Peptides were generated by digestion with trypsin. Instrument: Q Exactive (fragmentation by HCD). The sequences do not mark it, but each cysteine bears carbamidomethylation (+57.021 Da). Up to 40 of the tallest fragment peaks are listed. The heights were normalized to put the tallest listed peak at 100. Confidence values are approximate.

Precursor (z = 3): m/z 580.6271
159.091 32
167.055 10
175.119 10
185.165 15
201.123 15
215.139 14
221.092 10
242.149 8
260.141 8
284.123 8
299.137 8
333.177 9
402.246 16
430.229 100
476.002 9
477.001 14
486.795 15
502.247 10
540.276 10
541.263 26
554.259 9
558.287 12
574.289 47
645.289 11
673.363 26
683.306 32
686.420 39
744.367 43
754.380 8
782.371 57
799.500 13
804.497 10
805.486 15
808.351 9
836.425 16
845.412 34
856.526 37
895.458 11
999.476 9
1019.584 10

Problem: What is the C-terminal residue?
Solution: K, that is, lysine.

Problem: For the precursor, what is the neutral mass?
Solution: 1738.859 Da, found by subtracting 1.00728 from the m/z and multiplying the difference by 3.

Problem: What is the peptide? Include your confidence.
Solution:
  KDFYEVLTWQPGEK (confidence 99%)

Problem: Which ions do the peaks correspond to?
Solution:
- 159.091: imm W
- 215.139: LT internal
- 284.123: PGE internal
- 333.177: y3
- 430.229: y4
- 540.276: y5-H2O
- 541.263: y5-NH3
- 554.259: b4
- 558.287: y5
- 683.306: b5
- 744.367: y6
- 754.380: a6
- 782.371: b6
- 845.412: y7
- 895.458: b7

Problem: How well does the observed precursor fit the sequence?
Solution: Against the calculated m/z of 580.6262, the error is +1.6 ppm.

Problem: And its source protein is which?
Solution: Phosphate-binding protein (pstS, O67815), residues 258 to 271.

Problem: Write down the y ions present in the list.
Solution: y3, y4, y5, y6 and y7.

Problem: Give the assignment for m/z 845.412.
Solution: m/z: 845.412 | Ion: y7 | Description: the last 7 residues (TWQPGEK), charge 1+